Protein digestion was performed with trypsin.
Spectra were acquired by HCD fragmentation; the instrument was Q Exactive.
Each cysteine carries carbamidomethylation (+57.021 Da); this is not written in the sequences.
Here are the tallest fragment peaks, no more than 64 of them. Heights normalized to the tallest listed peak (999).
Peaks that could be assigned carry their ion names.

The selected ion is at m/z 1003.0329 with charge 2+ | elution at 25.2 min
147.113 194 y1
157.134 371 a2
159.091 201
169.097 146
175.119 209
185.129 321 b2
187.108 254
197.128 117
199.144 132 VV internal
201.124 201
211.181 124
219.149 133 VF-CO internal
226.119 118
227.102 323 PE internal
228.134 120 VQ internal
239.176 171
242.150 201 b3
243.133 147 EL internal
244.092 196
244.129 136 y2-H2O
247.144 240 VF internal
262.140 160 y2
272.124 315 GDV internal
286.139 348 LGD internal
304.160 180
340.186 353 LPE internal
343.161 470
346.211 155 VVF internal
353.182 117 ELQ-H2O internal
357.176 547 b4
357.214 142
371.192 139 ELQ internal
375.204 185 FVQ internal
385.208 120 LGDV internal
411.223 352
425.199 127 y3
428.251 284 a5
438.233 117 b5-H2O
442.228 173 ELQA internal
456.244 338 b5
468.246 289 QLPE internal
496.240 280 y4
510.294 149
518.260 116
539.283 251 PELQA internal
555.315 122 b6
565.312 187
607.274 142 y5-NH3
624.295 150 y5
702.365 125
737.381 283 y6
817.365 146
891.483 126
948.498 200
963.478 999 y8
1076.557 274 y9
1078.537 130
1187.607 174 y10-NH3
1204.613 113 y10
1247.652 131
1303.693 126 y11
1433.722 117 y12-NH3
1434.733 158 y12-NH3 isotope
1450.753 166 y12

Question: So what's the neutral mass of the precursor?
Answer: The calculation (m/z − 1.00728) × 2 returns 2004.051 Da.

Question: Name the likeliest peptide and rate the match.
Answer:
1. ALGDVVFVQLPELQAYDK | 99%

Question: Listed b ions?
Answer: b2, b3, b4, b5 and b6.

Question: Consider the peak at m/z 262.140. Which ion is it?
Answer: That's y2 at m/z 262.140, in other words the last 2 residues (DK), charge 1+.

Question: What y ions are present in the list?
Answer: y1, y2, y3, y4, y5, y6, y8, y9, y10, y11 and y12.

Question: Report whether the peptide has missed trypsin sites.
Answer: No, none.